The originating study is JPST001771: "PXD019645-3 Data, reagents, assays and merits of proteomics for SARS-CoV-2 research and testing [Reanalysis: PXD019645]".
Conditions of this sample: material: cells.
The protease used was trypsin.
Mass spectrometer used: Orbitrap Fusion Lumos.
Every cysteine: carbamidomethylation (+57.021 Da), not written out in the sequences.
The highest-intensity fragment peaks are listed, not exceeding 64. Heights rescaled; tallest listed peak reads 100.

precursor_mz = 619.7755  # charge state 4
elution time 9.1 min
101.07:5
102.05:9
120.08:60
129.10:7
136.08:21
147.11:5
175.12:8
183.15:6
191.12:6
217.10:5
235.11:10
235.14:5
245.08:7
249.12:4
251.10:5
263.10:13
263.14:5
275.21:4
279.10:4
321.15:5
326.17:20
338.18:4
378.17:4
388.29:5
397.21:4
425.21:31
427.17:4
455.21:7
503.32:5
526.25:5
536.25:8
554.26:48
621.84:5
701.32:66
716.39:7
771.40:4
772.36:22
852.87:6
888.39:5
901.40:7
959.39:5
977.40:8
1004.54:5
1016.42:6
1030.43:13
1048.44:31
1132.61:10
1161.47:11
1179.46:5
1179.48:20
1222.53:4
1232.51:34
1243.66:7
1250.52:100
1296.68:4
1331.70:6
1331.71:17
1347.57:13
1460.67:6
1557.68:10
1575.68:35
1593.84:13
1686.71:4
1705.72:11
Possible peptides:
#1 ESQEHQTHAMAPIDEAFESYR (99%)
Mods: none | Molecular formula: C105H154N30O38S | Mass error: -1.3 ppm | Share of listed intensity explained: 78% | Bond coverage: 13 of 20
Ion assignments: y1 = 175.12; y2 = 338.18; y3 = 425.21; y4 = 554.26; y5 = 701.32; y6 = 772.36; y7 = 901.40; y8 = 1016.42; b8 = 977.40; b9 = 1048.44; b10 = 1179.48; b11 = 1250.52; b12 = 1347.57; b13 = 1460.67; b14 = 1575.68; b15(2+) = 852.87; b16(2+) = 888.39; y2-NH3 = 321.15; y4-H2O = 536.25; b8-H2O = 959.39; b9-H2O = 1030.43; b10-H2O = 1161.47; b11-H2O = 1232.51; b14-H2O = 1557.68; b15-H2O = 1686.71; a1 = 102.05; a11 = 1222.53; int DE = 245.08; int SY = 251.10; int PID = 326.17; int APID = 397.21; int PIDE = 455.21; int PIDEA = 526.25; imm. Q = 101.07; imm. F = 120.08; imm. Y = 136.08